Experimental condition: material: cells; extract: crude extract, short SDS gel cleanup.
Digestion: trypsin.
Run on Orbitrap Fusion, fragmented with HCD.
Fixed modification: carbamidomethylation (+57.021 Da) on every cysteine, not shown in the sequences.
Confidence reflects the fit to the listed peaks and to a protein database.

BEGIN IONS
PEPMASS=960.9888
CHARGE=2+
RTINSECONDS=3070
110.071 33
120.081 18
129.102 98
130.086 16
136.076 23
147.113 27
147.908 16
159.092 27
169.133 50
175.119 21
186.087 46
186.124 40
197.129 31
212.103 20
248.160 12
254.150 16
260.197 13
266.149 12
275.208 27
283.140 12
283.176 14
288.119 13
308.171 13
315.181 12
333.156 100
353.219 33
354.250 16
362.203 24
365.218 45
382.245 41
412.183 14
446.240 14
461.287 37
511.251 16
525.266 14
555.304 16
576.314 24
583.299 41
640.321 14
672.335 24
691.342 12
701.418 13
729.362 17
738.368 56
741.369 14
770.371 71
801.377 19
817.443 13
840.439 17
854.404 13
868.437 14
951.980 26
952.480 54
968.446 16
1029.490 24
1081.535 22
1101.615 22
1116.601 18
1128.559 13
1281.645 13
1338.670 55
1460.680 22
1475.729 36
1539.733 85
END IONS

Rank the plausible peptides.
ANFIHGTVLNYDDWKK - 0.99

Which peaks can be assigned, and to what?
imm H 110.071, imm F 120.081, y1-H2O 129.102, y1-NH3 130.086, imm Y 136.076, y1 147.113, imm W 159.092, b2 186.087, y2 275.208, int(IHG) 308.171, int(WK) 315.181, b3 333.156, b4 446.240, y3 461.287, a5 555.304, y4 576.314, b5 583.299, b6 640.321, y5 691.342, y12-H2O++ 729.362, y12++ 738.368, b7 741.369, b8 840.439, y6 854.404, y14++ 868.437, precursor-H2O++ 951.980, precursor-NH3++ 952.480, y7 968.446, y8 1081.535, y10 1281.645, y11 1338.670, b13 1460.680, y12 1475.729

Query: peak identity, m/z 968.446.
That peak, m/z 968.446, is y7: the last 7 residues (NYDDWKK), charge 1+.